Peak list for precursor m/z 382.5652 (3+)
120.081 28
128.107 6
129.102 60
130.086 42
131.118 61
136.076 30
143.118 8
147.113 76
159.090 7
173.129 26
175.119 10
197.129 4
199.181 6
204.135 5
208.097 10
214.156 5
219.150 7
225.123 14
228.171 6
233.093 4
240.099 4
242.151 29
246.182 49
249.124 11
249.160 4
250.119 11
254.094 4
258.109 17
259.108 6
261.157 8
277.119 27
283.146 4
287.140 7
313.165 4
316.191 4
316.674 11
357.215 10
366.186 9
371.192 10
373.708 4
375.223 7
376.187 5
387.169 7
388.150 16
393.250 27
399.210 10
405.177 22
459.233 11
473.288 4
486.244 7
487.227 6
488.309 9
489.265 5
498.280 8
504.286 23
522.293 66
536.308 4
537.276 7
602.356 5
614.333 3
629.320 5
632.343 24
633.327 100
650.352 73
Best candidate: TVHALHLLNK
Reliability: 90%
Lower-ranked matches: n/a
Elemental formula: C52H88N16O13; Theoretical neutral mass: 1144.6717 Da; Matched intensity: 29%; Bonds covered: 4 of 9; Measured neutral mass: 1144.674 Da; Stretches of unproven order: T1-V2, H3-L5, H6-L8
Peak annotations:
y1: 147.113
y2: 261.157
y8++: 473.288
b5: 522.293
y1-H2O: 129.102
y1-NH3: 130.086
y3-NH3: 357.215
b5-H2O: 504.286
a2: 173.129

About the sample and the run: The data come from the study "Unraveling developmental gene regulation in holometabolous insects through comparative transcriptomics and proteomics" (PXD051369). This one is from Bombyx mori. Recorded for this sample: material: whole animal; time: pupa, day 3 post-pupation; stage: pupa. Proteins were proteolysed with trypsin. Mass spectrometer: Orbitrap Exploris 480. Fragmentation method: HCD.